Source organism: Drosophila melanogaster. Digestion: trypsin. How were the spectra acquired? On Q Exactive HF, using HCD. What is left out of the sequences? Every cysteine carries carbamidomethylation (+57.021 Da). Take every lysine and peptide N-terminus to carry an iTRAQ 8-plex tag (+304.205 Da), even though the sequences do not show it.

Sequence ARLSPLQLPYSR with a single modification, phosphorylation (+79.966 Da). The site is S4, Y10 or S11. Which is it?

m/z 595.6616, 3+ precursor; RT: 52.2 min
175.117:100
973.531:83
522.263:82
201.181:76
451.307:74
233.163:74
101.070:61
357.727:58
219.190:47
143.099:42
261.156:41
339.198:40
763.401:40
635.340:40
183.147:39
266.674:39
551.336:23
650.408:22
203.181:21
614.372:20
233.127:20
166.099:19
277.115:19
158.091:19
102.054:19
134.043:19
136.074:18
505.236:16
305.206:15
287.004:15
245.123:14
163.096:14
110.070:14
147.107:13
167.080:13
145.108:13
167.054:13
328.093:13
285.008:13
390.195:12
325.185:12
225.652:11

The modification is on S4: ARLS[+79.9663]PLQLPYSR. y4 at 522.263, y6 at 763.401 and y8 at 973.531 will fit S4 but will not fit Y10. Localization to S4 is in line with y4 at 522.263, y6 at 763.401 and y8 at 973.531; localization to S11 is not.

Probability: 99%
Matched peaks:
y1 175.117
y4 522.263
y5 635.340
y6 763.401
y8 973.531
b2^2+ 266.674
y1-NH3 158.091
y2-NH3 245.123
y4-NH3 505.236
b4-H3PO4^2+ 357.727
internal PLQ 339.198
Imm-Q 101.070
Imm-Y 136.074
tag ion 305.206